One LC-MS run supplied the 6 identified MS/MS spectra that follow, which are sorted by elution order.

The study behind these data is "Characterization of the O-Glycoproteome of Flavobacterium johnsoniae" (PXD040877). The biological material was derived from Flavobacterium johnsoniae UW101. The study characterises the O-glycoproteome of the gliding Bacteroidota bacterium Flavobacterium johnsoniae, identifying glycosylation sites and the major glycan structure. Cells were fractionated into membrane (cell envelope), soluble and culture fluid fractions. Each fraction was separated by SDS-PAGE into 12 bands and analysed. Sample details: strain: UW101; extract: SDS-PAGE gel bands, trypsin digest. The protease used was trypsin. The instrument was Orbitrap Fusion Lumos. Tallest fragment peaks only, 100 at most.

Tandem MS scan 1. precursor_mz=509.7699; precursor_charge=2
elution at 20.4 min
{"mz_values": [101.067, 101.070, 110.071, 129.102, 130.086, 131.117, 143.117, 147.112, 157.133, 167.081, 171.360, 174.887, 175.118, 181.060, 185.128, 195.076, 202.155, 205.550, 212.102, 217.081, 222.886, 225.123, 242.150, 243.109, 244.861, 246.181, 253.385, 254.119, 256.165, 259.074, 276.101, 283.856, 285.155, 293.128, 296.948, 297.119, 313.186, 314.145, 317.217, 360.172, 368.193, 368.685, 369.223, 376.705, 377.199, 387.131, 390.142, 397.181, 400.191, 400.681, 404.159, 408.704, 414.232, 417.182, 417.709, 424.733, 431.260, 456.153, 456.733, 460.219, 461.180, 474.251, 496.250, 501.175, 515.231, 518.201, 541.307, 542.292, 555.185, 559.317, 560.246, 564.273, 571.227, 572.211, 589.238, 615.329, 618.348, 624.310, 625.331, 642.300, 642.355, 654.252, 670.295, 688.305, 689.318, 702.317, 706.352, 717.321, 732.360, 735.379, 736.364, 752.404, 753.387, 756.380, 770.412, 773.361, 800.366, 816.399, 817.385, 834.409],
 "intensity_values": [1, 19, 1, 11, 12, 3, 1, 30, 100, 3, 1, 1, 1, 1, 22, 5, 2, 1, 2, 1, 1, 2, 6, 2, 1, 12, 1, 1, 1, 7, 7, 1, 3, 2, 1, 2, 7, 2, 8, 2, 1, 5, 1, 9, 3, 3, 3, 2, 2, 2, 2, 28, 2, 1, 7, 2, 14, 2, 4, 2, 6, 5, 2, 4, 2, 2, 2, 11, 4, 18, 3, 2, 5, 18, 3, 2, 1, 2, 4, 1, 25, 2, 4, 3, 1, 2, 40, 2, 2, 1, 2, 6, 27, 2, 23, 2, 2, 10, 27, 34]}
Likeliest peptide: ALQM[+15.9949]QNAVK [high, 99%]
Monoisotopic mass: 1017.5277 Da
Precursor error: -2.4 ppm
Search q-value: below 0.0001
Protein match: Endonuclease/exonuclease/phosphatase (Fjoh_0074, A5FNW0)
Protein's organism: Flavobacterium johnsoniae
Neutral mass: 1017.525 Da
Explained peaks: 157.133 = a2+, 706.352 = y6+, 834.409 = y7+, 147.112 = y1+, 817.385 = y7-NH3+, 642.355 = y6-CH4SO+, 770.412 = y7-CH4SO+, 185.128 = b2+, 101.070 = immonium Q, 559.317 = y5+, 431.260 = y4+, 246.181 = y2+, 130.086 = y1-NH3+, 129.102 = y1-H2O+, 542.292 = y5-NH3+, 317.217 = y3+, 417.709 = y7++, 313.186 = b3+, 276.101 = internal QM[+15.9949], 461.180 = internal M[+15.9949]QNA, 242.150 = internal LQ, 474.251 = y8++, 390.142 = internal M[+15.9949]QN, 285.155 = internal NAV, 702.317 = b6+, 314.145 = internal QNA, 414.232 = y4-NH3+, 773.361 = b7+, 404.159 = internal QM[+15.9949]Q, 460.219 = b4+, 518.201 = internal QM[+15.9949]QN, 243.109 = internal QN

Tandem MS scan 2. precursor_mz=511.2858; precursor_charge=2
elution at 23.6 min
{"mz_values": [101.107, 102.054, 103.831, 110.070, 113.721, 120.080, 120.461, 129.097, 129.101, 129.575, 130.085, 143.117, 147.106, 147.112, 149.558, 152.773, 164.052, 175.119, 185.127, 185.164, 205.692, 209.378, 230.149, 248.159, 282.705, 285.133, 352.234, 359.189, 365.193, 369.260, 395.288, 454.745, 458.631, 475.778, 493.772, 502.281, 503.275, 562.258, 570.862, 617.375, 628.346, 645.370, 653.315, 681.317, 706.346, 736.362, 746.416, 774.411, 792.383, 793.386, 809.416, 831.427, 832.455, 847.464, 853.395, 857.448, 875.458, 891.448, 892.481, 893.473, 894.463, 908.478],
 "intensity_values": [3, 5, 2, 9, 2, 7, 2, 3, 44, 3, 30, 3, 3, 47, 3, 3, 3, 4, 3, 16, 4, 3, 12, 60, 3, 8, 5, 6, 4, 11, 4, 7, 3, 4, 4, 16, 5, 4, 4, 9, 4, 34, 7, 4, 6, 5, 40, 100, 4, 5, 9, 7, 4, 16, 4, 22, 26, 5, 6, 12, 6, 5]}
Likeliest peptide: LVRFEETK [high, 99%]
Monoisotopic mass: 1020.5604 Da
Precursor error: -3.3 ppm
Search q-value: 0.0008
Protein match: DNA gyrase subunit A (gyrA, A5FGR8)
Protein's organism: Flavobacterium johnsoniae
Neutral mass: 1020.557 Da
Explained peaks: 774.411 = b6+, 248.159 = y2+, 147.112 = y1+, 129.101 = y1-H2O+, 746.416 = a6+, 645.370 = b5+, 130.085 = y1-NH3+, 875.458 = b7+, 857.448 = b7-H2O+, 502.281 = precursor-H2O++, 185.164 = a2+, 847.464 = a7+, 230.149 = y2-H2O+, 369.260 = b3+, 617.375 = a5+, 809.416 = y6+, 653.315 = y5+, 454.745 = y7++, 120.080 = immonium F, 359.189 = y3-H2O+, 102.054 = immonium E, 891.448 = y7-NH3+, 908.478 = y7+, 352.234 = b3-NH3+, 628.346 = b5-NH3+, 792.383 = y6-NH3+, 562.258 = internal RFEE, 101.107 = immonium K

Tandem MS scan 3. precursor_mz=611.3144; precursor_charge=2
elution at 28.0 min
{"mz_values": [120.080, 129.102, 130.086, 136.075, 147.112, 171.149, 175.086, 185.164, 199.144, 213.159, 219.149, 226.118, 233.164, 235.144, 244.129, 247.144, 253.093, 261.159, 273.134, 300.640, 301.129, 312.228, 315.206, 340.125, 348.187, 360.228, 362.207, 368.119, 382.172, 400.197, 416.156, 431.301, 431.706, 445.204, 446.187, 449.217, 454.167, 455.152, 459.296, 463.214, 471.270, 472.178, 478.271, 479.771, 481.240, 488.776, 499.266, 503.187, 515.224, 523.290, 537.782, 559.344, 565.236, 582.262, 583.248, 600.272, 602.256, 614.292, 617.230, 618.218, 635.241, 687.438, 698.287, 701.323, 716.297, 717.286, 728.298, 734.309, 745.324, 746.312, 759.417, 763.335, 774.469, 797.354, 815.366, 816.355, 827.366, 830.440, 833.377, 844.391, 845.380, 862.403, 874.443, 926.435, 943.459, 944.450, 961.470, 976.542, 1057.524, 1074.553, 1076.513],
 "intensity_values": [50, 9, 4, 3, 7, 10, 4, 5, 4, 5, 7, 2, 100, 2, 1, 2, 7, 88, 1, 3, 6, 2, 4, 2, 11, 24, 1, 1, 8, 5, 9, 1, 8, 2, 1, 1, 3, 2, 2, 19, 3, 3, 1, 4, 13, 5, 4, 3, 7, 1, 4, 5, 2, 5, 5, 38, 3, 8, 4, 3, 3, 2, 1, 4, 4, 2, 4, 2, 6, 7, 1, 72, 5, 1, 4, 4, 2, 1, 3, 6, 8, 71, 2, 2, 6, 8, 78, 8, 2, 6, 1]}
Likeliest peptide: FLVVYHDSNK [high, 99%]
Monoisotopic mass: 1220.6190 Da
Precursor error: -3.9 ppm
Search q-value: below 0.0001
Protein match: Uncharacterized protein (Fjoh_1486, A5FJV6)
Protein's organism: Flavobacterium johnsoniae
Neutral mass: 1220.614 Da
Explained peaks: 233.164 = a2+, 261.159 = b2+, 961.470 = b8+, 763.335 = y6+, 862.403 = y7+, 120.080 = immonium F, 600.272 = y5+, 360.228 = b3+, 463.214 = y4+, 481.240 = b8++, 348.187 = y3+, 171.149 = internal VV-CO, 129.102 = y1-H2O+, 416.156 = internal YHD, 944.450 = y8-NH3+, 845.380 = y7-NH3+, 382.172 = y6++, 431.706 = y7++, 253.093 = internal HD, 515.224 = internal VYHD, 147.112 = y1+, 746.312 = y6-NH3+, 301.129 = internal YH, 943.459 = b8-H2O+, 1074.553 = y9+, 745.324 = y6-H2O+, 844.391 = y7-H2O+, 582.262 = y5-H2O+, 185.164 = internal LV-CO, 213.159 = internal LV, 400.197 = internal VYH, 583.248 = y5-NH3+, 199.144 = internal VV, 499.266 = internal VVYH, 537.782 = y9++, 130.086 = y1-NH3+, 454.167 = internal HDSN, 136.075 = immonium Y, 503.187 = internal YHDS, 300.640 = y5++, 459.296 = b4+, 340.125 = internal HDS, 312.228 = internal LVV, 874.443 = b7+, 445.204 = y4-H2O+, 273.134 = internal YH-CO, 431.301 = a4+, 446.187 = y4-NH3+, 244.129 = y2-NH3+, 362.207 = internal VVY, 759.417 = b6+

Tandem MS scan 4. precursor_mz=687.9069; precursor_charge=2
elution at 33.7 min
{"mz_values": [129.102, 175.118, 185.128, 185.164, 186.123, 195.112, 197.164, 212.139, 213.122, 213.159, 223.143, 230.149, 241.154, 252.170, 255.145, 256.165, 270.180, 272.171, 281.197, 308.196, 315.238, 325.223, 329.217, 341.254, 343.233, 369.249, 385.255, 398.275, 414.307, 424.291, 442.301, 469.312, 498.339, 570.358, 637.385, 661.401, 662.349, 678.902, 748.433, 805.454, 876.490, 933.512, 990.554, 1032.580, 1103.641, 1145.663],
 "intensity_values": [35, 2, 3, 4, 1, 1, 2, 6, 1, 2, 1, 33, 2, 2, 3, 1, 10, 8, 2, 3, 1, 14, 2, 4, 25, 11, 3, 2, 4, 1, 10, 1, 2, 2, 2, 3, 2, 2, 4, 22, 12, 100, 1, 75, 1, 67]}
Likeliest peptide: TKLVGAGSYLLPR [high, 99%]
Monoisotopic mass: 1373.8031 Da
Precursor error: -2.8 ppm
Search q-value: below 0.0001
Protein match: GldM (gldM, A5FIT0)
Protein's organism: Flavobacterium johnsoniae
Neutral mass: 1373.799 Da
Explained peaks: 933.512 = y9+, 1032.580 = y10+, 1145.663 = y11+, 230.149 = b2+, 343.233 = b3+, 805.454 = y7+, 325.223 = b3-H2O+, 876.490 = y8+, 442.301 = b4+, 270.180 = internal LVG, 272.171 = y2+, 212.139 = b2-H2O+, 414.307 = a4+, 748.433 = y6+, 341.254 = internal KLV, 185.164 = internal LV-CO, 385.255 = y3+, 255.145 = y2-NH3+, 661.401 = y5+, 570.358 = b6+, 637.385 = y12++, 498.339 = y4+, 398.275 = internal KLVG, 678.902 = precursor-H2O++, 175.118 = y1+, 213.159 = internal LV, 1103.641 = b11+, 213.122 = b2-NH3+, 424.291 = b4-H2O+, 990.554 = b10+, 315.238 = a3+

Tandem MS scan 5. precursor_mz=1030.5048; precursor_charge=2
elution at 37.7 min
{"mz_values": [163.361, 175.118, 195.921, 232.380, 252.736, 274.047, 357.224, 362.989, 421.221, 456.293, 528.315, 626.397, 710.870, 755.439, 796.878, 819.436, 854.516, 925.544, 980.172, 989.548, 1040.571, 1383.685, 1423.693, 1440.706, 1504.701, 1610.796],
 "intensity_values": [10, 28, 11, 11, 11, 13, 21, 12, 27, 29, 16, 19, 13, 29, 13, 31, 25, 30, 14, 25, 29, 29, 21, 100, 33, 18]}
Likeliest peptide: VGQTGIGNNDDAVEGIVVM[+15.9949]R [fairly high, 90%]
Monoisotopic mass: 2059.0004 Da
Precursor error: -2.6 ppm
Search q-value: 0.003
Protein match: Heavy metal efflux pump, CzcA family (Fjoh_2731, A5FGC2)
Protein's organism: Flavobacterium johnsoniae
Neutral mass: 2058.995 Da
Explained peaks: 1440.706 = y14-CH4SO+, 1504.701 = y14+, 819.436 = y7+, 925.544 = y9-CH4SO+, 755.439 = y7-CH4SO+, 1040.571 = y10-CH4SO+, 456.293 = y4-CH4SO+, 1383.685 = y13-CH4SO+, 175.118 = y1+, 421.221 = y3+, 989.548 = y9+, 357.224 = y3-CH4SO+, 626.397 = y6-CH4SO+

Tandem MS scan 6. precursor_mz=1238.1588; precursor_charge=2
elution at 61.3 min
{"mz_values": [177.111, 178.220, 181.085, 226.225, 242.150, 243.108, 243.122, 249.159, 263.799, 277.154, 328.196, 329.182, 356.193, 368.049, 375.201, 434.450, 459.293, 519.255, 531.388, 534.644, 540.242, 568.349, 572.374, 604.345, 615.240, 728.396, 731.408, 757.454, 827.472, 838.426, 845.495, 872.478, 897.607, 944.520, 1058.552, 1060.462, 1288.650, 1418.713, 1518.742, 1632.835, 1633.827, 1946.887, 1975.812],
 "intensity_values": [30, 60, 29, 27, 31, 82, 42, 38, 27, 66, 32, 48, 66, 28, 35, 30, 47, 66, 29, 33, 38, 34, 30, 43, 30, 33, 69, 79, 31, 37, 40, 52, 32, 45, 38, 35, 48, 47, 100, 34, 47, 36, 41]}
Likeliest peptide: YLNQLVLITEMVDADNALLQAK [fairly high, 90%]
Monoisotopic mass: 2474.3091 Da
Precursor error: -2.4 ppm
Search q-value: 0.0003
Protein match: Outer membrane efflux protein (Fjoh_1353, A5FK84)
Protein's organism: Flavobacterium johnsoniae
Neutral mass: 2474.303 Da
Explained peaks: 1518.742 = y14+, 757.454 = y7+, 731.408 = b6+, 277.154 = b2+, 356.193 = internal LNQ, 519.255 = b4+, 872.478 = y8+, 329.182 = y3-NH3+, 1288.650 = y12+, 459.293 = y4+, 249.159 = a2+, 1058.552 = y10+, 328.196 = y3-H2O+, 827.472 = b7-NH3+, 572.374 = y5+